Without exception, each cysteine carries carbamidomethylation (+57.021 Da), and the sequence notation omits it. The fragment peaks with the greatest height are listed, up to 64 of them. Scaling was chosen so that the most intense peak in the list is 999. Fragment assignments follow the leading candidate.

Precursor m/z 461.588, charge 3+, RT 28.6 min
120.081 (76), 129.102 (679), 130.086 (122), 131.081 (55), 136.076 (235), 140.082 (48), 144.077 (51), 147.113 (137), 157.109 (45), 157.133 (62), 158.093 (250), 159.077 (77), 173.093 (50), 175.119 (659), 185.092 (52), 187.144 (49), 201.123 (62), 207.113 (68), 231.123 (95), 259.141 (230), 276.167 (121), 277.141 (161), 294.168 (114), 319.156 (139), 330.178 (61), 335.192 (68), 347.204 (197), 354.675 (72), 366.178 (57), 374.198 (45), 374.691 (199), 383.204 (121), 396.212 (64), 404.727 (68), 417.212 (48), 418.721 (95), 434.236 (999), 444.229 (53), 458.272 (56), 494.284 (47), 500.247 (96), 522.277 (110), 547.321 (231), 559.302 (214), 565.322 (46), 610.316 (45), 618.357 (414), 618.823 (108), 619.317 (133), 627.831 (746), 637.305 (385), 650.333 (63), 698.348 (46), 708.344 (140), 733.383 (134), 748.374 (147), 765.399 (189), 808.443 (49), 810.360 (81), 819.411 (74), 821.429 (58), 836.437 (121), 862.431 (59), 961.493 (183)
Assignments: 434.236: y4, 627.831: y11 2+, 175.119: y1, 618.357: y6, 158.093: y1-NH3, 547.321: y5, 259.141: y2-NH3, 559.302: y10 2+, 374.691: b6-NH3 2+, 347.204: y3, 765.399: b6, 961.493: y9, 748.374: b6-NH3, 733.383: y7, 619.317: y11-NH3 2+, 836.437: b7, 276.167: y2, 383.204: b6 2+, 294.168: internal HR, 522.277: internal HRVE, 618.823: y11-H2O 2+, 500.247: internal RVED, 418.721: b7 2+, 159.077: internal SA, 819.411: b7-NH3, 201.123: internal LS, 330.178: y3-NH3, 862.431: y8, 131.081: internal SA-CO, 173.093: internal AT, 808.443: a7, 417.212: y4-NH3, 157.109: y1-H2O, 374.198: b6-H2O 2+
Best match: KHRVEDALSATR
P(correct): 0.99
Calculated mass: 1381.7426 Da
Intensity explained: 66%
Protein match: Chaperonin GroEL (groEL, Q73NH7)

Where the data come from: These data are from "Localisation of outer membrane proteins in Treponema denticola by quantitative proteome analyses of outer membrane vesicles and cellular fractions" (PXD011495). Sample species: Treponema denticola ATCC 35405. Sample details: strain: ATCC 35405. Digest: trypsin. The peptides were measured on Q Exactive.